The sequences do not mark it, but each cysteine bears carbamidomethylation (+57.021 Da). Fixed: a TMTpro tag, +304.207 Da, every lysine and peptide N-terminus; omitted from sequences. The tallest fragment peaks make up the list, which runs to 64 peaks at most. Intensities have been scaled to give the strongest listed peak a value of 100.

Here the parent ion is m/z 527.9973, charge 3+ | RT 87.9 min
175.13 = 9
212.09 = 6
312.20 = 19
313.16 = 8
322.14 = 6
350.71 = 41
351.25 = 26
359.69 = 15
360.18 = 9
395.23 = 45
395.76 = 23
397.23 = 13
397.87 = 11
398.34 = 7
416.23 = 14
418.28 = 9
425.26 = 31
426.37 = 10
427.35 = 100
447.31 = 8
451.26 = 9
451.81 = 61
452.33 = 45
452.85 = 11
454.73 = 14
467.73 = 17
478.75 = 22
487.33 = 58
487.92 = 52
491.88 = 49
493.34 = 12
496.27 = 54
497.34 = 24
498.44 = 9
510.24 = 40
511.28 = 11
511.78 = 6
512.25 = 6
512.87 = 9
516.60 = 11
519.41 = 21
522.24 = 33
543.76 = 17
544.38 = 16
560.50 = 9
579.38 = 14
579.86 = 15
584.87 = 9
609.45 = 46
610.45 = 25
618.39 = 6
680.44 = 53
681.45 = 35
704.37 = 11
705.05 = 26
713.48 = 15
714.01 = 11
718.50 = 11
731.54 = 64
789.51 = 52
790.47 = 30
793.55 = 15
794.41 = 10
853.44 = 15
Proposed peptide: AALTGALALALHR
Probability correct: 99%
Mods: only the fixed ones
Precursor error: +0.9 ppm
Cleavages seen: 10 of 12
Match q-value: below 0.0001
From protein: Transcriptional regulator, TetR family (KY5_1072, A0A291Q2V2)
Organism: Streptomyces formicae
Neutral mass: 1580.970 Da
Order not shown by the fragments: A1-A2, T4-G5
What each peak is: {"y1": 175.13, "y2": 312.20, "b6(2+)": 395.23, "y7(2+)": 397.23, "y3": 425.26, "y3 iso1": 426.37, "b2": 447.31, "b7(2+)": 451.81, "b8(2+)": 487.33, "y4": 496.27, "y4 iso1": 497.34, "y10(2+)": 511.78, "precursor-H2O(3+)": 522.24, "b10(2+)": 579.86, "y5": 609.45, "y6": 680.44, "b12(2+)": 704.37, "b5": 718.50, "b6": 789.51, "b6 iso1": 790.47, "y7": 793.55, "y7 iso1": 794.41}

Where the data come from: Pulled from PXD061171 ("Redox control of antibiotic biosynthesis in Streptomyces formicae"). The origin of the sample is Streptomyces formicae. Experimental condition: material: whole-cell biomass; medium: SFM agar; time: 5 days growth. Digestion: trypsin. The peptide ions were fragmented by CID; the mass spectrometer was Orbitrap Eclipse. MS2 resolution: low (0.5 m/z tolerance).